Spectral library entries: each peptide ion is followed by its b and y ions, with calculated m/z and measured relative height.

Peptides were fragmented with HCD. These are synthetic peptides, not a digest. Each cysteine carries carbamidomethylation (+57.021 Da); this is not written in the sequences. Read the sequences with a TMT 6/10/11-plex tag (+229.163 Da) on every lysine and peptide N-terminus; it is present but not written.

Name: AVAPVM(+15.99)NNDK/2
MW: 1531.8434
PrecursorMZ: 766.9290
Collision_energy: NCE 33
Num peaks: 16
301.207 39 b(1)+
376.276 78 y(1)+
400.276 67 b(2)+
471.313 100 b(3)+
491.303 6 y(2)+
531.776 8 y(7)++
567.295 6 y(8)++
568.366 4 b(4)+
605.346 5 y(3)+
667.434 14 b(5)+
719.389 9 y(4)+
866.424 6 y(5)+
1062.545 27 y(7)+
1133.582 11 y(8)+
1157.582 8 b(9)+
1232.651 7 y(9)+

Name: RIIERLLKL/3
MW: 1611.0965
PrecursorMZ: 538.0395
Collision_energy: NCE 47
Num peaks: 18
132.102 17 y(1)+
193.639 14 b(1)++
371.245 16 b(4)++
386.271 51 b(1)+
436.318 16 y(5)++
449.295 24 b(5)++
489.360 100 y(2)+
499.355 8 b(2)+
505.837 15 b(6)++
557.381 27 y(7)++
562.379 13 b(7)++
602.444 63 y(3)+
612.439 11 b(3)+
613.924 17 y(8)++
715.528 31 y(4)+
741.482 44 b(4)+
897.583 7 b(5)+
1123.751 14 b(7)+

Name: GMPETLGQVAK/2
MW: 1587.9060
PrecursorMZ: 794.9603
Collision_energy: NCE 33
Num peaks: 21
287.192 40 b(1)+
376.276 48 y(1)+
418.232 100 b(2)+
447.313 40 y(2)+
515.285 2 b(3)+
546.381 26 y(3)+
586.348 12 y(9)++
644.328 26 b(4)+
674.440 10 y(4)+
731.461 50 y(5)+
745.375 29 b(5)+
844.545 21 y(6)+
858.459 26 b(6)+
915.481 12 b(7)+
945.593 21 y(7)+
1043.539 33 b(8)+
1074.636 2 y(8)+
1142.608 24 b(9)+
1171.688 88 y(9)+
1213.645 21 b(10)+
1302.729 7 y(10)+

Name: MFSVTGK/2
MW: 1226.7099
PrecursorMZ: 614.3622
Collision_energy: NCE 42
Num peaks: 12
361.211 100 b(1)+
376.276 47 y(1)+
433.297 57 y(2)+
508.279 52 b(2)+
534.345 77 y(3)+
595.311 82 b(3)+
633.413 21 y(4)+
694.380 32 b(4)+
720.445 39 y(5)+
795.427 20 b(5)+
852.449 7 b(6)+
867.514 32 y(6)+

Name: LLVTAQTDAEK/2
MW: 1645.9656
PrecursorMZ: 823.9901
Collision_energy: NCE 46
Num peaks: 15
343.254 100 b(1)+
376.276 25 y(1)+
456.338 64 b(2)+
505.318 8 y(2)+
555.407 23 b(3)+
576.355 18 y(3)+
656.454 12 b(4)+
691.382 4 y(4)+
727.492 4 b(5)+
792.430 3 y(5)+
855.550 2 b(6)+
920.489 1 y(6)+
991.526 1 y(7)+
1071.625 1 b(8)+
1092.573 1 y(8)+

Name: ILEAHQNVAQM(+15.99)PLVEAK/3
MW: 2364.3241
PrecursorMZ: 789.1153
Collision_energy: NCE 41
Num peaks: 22
343.254 25 b(1)+
376.276 35 y(1)+
397.242 35 b(5)++
447.313 43 y(2)+
456.338 19 b(2)+
461.271 62 b(6)++
518.293 76 b(7)++
567.827 23 b(8)++
576.355 42 y(3)+
580.831 3 y(8)++
585.381 76 b(3)+
603.346 15 b(9)++
656.418 100 b(4)+
667.375 3 b(10)++
675.424 30 y(4)+
788.508 9 y(5)+
793.477 34 b(5)+
885.561 35 y(6)+
921.536 7 b(6)+
1035.578 7 b(7)+
1134.647 3 b(8)+
1205.684 3 b(9)+

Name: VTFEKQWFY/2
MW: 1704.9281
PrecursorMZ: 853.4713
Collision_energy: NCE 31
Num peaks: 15
329.150 6 y(2)+
329.239 33 b(1)+
430.286 14 b(2)+
532.331 15 b(5)++
577.355 8 b(3)+
596.361 70 b(6)++
689.400 92 b(7)++
706.397 20 b(4)+
762.934 100 b(8)++
1000.545 18 y(5)+
1063.655 7 b(5)+
1129.588 11 y(6)+
1191.714 9 b(6)+
1276.656 17 y(7)+
1377.704 59 y(8)+